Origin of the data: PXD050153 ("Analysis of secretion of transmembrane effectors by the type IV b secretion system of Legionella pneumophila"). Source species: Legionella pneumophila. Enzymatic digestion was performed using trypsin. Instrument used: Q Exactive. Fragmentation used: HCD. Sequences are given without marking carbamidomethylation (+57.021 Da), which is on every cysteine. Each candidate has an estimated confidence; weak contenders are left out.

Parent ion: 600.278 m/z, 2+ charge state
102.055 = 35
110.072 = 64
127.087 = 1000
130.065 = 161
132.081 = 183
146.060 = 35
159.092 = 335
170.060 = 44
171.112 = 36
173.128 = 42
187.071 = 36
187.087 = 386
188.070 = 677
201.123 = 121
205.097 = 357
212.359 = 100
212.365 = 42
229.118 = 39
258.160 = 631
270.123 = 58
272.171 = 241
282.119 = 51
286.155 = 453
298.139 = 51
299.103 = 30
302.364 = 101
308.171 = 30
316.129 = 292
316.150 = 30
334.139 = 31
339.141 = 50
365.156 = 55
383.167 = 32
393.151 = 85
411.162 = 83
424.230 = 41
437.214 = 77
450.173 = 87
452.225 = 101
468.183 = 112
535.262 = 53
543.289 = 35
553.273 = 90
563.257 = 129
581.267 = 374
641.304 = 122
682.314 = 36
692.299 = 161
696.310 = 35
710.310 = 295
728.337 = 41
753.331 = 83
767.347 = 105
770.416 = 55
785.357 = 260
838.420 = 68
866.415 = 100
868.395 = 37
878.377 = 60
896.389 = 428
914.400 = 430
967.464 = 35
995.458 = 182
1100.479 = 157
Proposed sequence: VWEGSHGLEW
Certainty: very strong, 99%
Mods: none | Formula: C56H74N14O16 | Monoisotopic mass: 1198.5407 Da | Explained intensity: 51%
Marked peaks: 102.06 imm(E) | 110.07 imm(H) | 159.09 imm(W) | 171.11 int GL | 187.07 int EG | 187.09 y1-H2O | 205.10 y1 | 258.16 a2 | 282.12 int GSH | 286.16 b2 | 308.17 int HGL | 316.13 y2-H2O | 334.14 y2 | 339.14 int GSHG | 411.16 int EGSH | 437.21 int HGLE | 641.30 y5 | 696.31 b6 | 728.34 y6 | 753.33 b7 | 767.35 y7-H2O | 785.36 y7 | 838.42 a8 | 866.42 b8 | 896.39 y8-H2O | 914.40 y8 | 967.46 a9 | 995.46 b9 | 1100.48 y9